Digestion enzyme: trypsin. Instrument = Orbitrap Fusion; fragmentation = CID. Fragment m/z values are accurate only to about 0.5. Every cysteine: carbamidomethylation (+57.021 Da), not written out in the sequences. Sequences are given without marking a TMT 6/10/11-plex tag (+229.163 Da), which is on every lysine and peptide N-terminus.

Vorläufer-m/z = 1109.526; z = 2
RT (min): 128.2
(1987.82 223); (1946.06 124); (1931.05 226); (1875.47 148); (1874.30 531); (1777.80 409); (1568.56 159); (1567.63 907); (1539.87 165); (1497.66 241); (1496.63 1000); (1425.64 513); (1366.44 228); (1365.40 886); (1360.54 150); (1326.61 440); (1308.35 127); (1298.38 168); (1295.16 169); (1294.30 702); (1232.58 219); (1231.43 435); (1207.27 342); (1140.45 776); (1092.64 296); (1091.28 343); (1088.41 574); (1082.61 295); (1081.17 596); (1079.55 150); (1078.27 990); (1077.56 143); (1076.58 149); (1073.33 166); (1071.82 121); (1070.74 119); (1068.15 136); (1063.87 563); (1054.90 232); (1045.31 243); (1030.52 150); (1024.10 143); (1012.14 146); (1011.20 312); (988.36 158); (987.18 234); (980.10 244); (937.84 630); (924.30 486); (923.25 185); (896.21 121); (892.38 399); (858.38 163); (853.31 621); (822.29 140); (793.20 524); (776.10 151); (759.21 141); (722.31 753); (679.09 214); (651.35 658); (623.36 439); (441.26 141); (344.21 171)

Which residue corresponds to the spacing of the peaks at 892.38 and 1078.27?
With a residue mass of 186.08, tryptophan (W) matches the gap of 185.89.

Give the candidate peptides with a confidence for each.
GGPPLAMASEWVNCSCPR [near certain, 99%]

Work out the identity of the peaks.
679.09: y_5, 793.20: y_6, 892.38: y_7, 1078.27: y_8, 1207.27: y_9, 1294.30: y_10, 1365.40: y_11, 1496.63: y_12, 1567.63: y_13, 1777.80: y_15, 937.84: y_16(2+), 344.21: b_2, 441.26: b_3, 651.35: b_5, 722.31: b_6, 853.31: b_7, 924.30: b_8, 1011.20: b_9, 1140.45: b_10, 1326.61: b_11, 1425.64: b_12, 1539.87: b_13, 776.10: y_6-NH3, 1308.35: b_11-H2O, 623.36: a_5, 896.21: a_8, 1012.14: b_9+i, 1295.16: y_10+i, 1366.44: y_11+i, 1497.66: y_12+i, 1568.56: y_13+i